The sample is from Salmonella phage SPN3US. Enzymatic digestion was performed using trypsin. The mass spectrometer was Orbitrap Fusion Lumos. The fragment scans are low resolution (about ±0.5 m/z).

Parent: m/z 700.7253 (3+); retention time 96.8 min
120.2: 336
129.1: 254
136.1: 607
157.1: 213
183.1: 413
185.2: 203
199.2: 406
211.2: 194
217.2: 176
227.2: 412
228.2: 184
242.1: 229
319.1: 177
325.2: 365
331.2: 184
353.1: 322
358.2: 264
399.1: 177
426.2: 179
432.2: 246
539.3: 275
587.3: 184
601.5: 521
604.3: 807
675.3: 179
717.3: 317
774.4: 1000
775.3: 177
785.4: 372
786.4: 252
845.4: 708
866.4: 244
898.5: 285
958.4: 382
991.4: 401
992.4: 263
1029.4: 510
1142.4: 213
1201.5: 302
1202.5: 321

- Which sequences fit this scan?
  IILQAPDDYLLAGIGDTLAK (very high, 99%)

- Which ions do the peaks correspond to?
  y1-H2O at 129.1 | Y immonium at 136.1 | a2 at 199.2 | b2 at 227.2 | y3 at 331.2 | y4 at 432.2 | b5 at 539.3 | y6-NH3 at 587.3 | y6 at 604.3 | y13^2 at 675.3 | y7 at 717.3 | y8 at 774.4 | y8 M+1 at 775.3 | y9 at 845.4 | b8 at 866.4 | y10 at 958.4 | b9 at 1029.4 | b10 at 1142.4

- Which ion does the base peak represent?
  m/z 774.4 = y8; the last 8 residues (GIGDTLAK), charge 1+.

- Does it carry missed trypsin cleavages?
  None were missed.

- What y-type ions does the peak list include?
  y3, y4, y6, y7, y8, y9, y10 and y13.